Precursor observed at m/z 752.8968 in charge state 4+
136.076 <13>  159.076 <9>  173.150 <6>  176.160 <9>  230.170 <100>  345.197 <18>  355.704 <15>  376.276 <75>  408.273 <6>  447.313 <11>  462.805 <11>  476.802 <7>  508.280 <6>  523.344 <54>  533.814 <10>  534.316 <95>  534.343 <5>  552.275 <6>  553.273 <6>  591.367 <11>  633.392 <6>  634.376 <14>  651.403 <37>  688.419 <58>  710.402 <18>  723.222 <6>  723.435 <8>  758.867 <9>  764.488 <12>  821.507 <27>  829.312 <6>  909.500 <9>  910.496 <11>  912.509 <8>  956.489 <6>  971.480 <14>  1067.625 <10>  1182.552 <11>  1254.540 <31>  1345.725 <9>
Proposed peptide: (+229.16)-DIK(+229.16)HDPSLQPWSASYDPGSAK(+229.16) + a sodium ion in place of a proton (+21.982 Da) (site open) 90%
From protein: Carbonic anhydrase 3 (Ca3, P16015)
Protein's organism: Mus musculus
Precursor neutral mass: 3007.558 Da
Peak labels: {"whole tag": 230.17, "b5(2+)": 534.32, "y1": 376.28, "y5": 688.42, "b1": 345.20, "y16(2+)": 971.48, "immonium Y": 136.08, "y4": 591.37, "y2": 447.31, "b5": 1067.63, "y12(2+)": 758.87, "internal SA": 159.08, "internal IK(+229.16)HD": 723.44, "b4(2+)": 476.80, "b3(2+)": 408.27, "y3": 534.34}

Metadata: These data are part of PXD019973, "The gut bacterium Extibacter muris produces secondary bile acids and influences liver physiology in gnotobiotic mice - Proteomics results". Sample from Mus musculus. Proteolysis was carried out with trypsin. Instrument used: Q Exactive HF.